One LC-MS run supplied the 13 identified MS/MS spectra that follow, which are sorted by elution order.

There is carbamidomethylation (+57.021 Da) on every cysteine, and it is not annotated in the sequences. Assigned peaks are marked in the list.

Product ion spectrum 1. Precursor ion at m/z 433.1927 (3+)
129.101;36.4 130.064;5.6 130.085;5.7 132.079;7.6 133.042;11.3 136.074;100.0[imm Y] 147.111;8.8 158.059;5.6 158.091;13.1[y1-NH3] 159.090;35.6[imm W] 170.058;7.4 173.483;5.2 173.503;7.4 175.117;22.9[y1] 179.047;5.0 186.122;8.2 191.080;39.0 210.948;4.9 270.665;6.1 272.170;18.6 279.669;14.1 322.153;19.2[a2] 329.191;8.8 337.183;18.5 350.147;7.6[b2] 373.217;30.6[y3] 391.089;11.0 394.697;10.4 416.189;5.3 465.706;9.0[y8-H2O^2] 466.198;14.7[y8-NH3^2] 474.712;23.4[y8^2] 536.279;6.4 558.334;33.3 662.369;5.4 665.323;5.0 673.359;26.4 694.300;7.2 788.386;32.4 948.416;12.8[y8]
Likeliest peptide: WYMQDSNPTR
Assignment confidence: 0.90
Molecular formula: C56H80N16O18S; Bonds covered: 3 of 9; Protein: Zinc finger homeobox protein 2 (Zfhx2, Q2MHN3); Protein positions: 1869-1878

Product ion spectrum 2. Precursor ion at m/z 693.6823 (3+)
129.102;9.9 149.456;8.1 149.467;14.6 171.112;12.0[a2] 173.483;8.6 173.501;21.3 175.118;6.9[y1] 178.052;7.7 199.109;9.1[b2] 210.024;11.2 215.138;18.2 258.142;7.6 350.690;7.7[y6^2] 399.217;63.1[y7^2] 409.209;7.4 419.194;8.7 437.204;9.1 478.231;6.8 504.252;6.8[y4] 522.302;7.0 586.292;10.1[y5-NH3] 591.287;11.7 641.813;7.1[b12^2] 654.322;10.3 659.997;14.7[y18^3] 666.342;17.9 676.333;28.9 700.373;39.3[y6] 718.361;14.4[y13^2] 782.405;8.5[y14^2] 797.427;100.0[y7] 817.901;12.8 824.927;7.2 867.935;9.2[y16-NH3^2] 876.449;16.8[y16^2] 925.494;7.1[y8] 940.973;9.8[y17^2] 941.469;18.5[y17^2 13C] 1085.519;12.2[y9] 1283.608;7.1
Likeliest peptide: TPESTKPGPVCQPPVSQNR
Assignment confidence: 0.99
Molecular formula: C87H143N27O30S; Bonds covered: 11 of 18; Protein: Ankyrin repeat domain-containing protein 40 (Ankrd40, Q5SUE8); Protein positions: 195-213

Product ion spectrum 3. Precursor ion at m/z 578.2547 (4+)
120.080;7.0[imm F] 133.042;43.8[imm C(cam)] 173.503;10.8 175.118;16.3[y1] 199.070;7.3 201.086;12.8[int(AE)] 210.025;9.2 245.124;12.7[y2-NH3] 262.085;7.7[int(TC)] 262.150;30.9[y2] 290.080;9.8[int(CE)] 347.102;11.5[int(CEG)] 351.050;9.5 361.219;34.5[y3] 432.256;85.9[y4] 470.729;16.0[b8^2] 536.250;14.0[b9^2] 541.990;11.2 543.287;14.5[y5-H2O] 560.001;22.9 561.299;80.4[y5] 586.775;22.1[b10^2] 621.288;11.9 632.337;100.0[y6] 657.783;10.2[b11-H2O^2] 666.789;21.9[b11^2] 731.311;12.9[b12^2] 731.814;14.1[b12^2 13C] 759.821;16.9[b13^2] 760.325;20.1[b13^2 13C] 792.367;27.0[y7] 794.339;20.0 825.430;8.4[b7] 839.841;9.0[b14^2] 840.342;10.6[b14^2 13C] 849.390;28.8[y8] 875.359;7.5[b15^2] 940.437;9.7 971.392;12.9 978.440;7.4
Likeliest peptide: PKHEFSVDMTCEGCAEAVSR
Assignment confidence: 0.99
Molecular formula: C94H148N28O34S3; Bonds covered: 13 of 19; Protein: Copper transport protein ATOX1 (Atox1, O08997); Protein positions: 2-21

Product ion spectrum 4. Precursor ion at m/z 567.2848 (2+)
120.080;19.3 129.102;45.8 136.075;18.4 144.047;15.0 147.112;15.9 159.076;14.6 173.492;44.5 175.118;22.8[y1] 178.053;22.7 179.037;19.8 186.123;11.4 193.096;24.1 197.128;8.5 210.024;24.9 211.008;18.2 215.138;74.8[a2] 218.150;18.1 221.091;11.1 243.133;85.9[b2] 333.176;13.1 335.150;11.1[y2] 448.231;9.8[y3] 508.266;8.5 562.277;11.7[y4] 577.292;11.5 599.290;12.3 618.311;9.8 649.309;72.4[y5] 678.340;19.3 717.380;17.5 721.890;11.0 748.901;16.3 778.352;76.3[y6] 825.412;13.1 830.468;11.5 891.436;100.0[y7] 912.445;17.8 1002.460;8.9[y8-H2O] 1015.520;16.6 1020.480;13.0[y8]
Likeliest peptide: LEIESNICR
Assignment confidence: 0.99
Molecular formula: C46H80N14O17S; Bonds covered: 8 of 8; Protein: A-kinase anchor protein 10, mitochondrial (Akap10, O88845); Protein positions: 459-467

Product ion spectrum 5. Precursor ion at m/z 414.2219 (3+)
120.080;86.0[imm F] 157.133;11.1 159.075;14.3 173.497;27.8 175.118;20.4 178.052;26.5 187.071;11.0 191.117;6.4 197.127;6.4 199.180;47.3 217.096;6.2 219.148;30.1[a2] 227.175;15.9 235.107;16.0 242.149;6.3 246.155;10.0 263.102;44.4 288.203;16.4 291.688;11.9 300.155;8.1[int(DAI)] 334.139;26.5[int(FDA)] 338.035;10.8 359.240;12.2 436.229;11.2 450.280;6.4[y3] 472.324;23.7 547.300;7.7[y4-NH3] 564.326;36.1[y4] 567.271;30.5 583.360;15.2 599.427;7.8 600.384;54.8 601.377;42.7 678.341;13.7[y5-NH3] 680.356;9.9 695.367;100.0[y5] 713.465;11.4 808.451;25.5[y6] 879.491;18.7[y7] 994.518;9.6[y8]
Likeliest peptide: VFDAIMNFRK
Assignment confidence: 0.99
Molecular formula: C57H89N15O14S; Bonds covered: 6 of 9; Protein: Elongation factor 2 (Eef2, P58252); Protein positions: 300-309

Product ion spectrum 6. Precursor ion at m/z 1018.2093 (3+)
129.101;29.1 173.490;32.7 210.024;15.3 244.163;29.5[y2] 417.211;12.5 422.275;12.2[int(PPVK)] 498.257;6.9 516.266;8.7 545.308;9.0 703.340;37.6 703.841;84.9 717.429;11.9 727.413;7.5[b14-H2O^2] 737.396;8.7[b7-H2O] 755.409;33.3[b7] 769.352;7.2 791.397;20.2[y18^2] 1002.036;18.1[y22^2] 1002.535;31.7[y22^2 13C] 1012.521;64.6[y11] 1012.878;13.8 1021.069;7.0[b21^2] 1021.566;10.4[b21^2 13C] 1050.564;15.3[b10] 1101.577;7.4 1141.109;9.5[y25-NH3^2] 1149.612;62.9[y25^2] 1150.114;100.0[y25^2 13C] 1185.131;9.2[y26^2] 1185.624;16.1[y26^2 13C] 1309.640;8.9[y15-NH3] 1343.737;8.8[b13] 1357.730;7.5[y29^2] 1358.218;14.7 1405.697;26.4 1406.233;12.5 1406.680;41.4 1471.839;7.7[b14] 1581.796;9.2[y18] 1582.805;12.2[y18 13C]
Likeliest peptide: [Gln->pyro-Glu]-QVKPTFAPPTPPVKPGTGGTVPGATQGAGEPK
Assignment confidence: 0.90
Molecular formula: C138H218N36O42; Bonds covered: 8 of 31; Protein: Disintegrin and metalloproteinase domain-containing protein 8 (Adam8, Q05910); Protein positions: 785-816

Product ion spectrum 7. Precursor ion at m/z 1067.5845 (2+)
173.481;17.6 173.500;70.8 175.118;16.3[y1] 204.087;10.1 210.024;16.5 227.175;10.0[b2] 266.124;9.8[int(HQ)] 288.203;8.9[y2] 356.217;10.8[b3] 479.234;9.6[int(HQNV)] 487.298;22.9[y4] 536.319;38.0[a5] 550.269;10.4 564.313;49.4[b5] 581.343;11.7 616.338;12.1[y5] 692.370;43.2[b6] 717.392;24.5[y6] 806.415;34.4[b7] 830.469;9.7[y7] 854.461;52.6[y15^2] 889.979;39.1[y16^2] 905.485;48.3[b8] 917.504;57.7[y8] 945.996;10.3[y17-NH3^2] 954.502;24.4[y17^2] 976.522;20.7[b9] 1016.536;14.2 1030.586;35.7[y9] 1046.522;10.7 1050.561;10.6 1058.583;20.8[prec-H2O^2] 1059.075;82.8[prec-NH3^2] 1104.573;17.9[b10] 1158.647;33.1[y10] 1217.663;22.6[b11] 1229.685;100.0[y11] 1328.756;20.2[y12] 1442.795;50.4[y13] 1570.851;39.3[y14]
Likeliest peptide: ILEAHQNVAQLSLTEAQLR
Assignment confidence: 0.99
Molecular formula: C92H156N28O30; Bonds covered: 16 of 18; Protein: Fermitin family homolog 3 (Fermt3, Q8K1B8); Protein positions: 522-540

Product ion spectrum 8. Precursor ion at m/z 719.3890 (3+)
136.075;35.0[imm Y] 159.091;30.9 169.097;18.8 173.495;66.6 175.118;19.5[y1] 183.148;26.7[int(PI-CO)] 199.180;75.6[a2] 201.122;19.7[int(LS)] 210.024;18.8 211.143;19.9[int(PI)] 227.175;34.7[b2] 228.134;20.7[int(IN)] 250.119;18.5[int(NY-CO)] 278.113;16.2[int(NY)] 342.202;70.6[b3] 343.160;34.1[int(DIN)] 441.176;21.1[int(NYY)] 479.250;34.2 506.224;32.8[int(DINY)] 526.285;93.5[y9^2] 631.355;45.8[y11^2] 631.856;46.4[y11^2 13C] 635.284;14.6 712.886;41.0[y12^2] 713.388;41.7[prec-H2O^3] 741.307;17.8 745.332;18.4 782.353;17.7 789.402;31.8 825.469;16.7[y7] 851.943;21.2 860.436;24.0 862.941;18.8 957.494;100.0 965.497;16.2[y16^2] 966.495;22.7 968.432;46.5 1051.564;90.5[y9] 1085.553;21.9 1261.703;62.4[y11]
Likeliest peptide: IIDINYYPIPEAHLSNKR
Assignment confidence: 0.90
Molecular formula: C99H154N26O28; Bonds covered: 7 of 17; Protein: Ribonucleoside-diphosphate reductase large subunit (Rrm1, P07742); Protein positions: 480-497
Probable second peptide in the scan: SNCNVAVINVGAPAAGMNAAVR (3+, m/z 719.36): b7 745.33, y8 789.40, y9 860.44, y10 957.49, y12 1085.55

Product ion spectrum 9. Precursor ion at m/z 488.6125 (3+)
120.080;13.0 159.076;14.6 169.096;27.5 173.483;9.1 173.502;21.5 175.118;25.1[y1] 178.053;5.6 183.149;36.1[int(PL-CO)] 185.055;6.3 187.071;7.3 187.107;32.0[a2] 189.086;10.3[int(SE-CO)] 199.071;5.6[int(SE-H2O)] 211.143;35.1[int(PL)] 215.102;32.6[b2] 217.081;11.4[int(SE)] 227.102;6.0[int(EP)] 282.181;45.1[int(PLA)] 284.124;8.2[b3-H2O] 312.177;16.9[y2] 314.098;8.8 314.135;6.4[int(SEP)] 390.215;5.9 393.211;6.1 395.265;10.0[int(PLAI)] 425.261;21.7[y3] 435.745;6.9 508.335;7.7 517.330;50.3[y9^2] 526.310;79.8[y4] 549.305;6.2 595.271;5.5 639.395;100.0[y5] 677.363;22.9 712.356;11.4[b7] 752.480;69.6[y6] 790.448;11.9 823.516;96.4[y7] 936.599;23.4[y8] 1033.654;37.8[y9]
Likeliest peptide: VDSEPLAILTLHR
Assignment confidence: 0.99
Molecular formula: C65H110N18O20; Bonds covered: 10 of 12; Protein: Sialoadhesin (Siglec1, Q62230); Protein positions: 1554-1566

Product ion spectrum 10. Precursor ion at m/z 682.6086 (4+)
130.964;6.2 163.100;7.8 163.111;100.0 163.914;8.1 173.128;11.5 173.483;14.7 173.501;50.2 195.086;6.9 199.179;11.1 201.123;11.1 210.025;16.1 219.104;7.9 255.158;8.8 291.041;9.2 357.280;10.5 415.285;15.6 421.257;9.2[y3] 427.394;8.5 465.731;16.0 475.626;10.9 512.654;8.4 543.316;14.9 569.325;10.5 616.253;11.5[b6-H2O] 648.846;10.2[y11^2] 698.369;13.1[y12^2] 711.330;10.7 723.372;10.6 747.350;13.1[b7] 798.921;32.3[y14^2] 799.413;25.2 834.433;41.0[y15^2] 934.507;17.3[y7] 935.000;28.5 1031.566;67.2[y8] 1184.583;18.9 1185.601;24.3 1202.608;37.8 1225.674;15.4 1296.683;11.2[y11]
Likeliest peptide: QDTTSTIISIASNVAGHPLVWDFVR
Assignment confidence: 0.90
Molecular formula: C122H191N33O38; Bonds covered: 8 of 24; Protein: Aminopeptidase N (Anpep, P97449); Protein positions: 856-880

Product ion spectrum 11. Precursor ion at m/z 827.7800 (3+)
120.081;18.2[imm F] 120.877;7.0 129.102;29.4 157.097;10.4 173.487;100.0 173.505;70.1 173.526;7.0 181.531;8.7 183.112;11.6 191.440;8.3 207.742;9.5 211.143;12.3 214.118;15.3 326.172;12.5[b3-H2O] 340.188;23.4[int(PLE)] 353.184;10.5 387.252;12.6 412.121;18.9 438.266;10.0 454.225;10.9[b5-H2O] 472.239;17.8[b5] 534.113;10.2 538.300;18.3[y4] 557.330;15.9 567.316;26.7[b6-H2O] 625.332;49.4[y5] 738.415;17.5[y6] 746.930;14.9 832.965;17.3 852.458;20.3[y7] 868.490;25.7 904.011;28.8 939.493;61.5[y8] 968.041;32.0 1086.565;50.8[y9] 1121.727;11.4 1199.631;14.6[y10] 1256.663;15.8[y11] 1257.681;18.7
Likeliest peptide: LTEAGIPLEVTTGIFSNISSIYR
Assignment confidence: 0.90
Molecular formula: C112H181N27O36; Bonds covered: 9 of 22; Protein: FYVE, RhoGEF and PH domain-containing protein 3 (Fgd3, O88842); Protein positions: 183-205

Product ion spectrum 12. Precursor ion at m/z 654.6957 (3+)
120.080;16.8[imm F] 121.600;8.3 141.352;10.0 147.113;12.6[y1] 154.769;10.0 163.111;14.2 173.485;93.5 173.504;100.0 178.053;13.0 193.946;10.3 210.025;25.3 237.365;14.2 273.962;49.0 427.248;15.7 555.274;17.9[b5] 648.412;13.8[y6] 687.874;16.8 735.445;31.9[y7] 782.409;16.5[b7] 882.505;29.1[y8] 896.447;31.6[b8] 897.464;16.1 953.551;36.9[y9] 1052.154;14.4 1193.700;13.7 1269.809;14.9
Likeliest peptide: NPITELNNLAFSGLFALK
Assignment confidence: 0.90
Molecular formula: C91H144N22O26; Bonds covered: 8 of 17; Protein: Toll-like receptor 13 (Tlr13, Q6R5N8); Protein positions: 454-471

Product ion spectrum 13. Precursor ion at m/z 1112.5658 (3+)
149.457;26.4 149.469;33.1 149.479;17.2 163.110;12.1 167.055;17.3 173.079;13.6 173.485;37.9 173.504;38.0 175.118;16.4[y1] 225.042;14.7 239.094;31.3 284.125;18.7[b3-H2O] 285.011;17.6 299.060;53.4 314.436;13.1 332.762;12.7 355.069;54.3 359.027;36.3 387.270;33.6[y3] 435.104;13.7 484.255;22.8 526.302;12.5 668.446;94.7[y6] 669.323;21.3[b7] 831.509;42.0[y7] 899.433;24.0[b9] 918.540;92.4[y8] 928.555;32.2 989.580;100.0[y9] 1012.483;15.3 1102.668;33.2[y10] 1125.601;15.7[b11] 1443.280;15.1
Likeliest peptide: DSVNPGVMVLLSCGALSSTCGQLASYPLALVR
Assignment confidence: 0.90
Molecular formula: C143H239N39O46S3; Bonds covered: 10 of 31; Protein: Mitochondrial adenyl nucleotide antiporter SLC25A24 (Slc25a24, Q8BMD8); Protein positions: 377-408

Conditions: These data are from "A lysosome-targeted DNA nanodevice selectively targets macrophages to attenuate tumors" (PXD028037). Organism of origin: Mus musculus. Cells lysed in 4% sodium deoxycholate, reduced with DTT, alkylated with iodoacetamide, trypsin digested overnight, SDC removed by TFA precipitation, desalted on Oasis HLB µElution plate; LC-MS/MS on Orbitrap Fusion Lumos. Digestion of the proteins employed trypsin. Peptides were fragmented with HCD and the spectra were recorded on Orbitrap Fusion Lumos.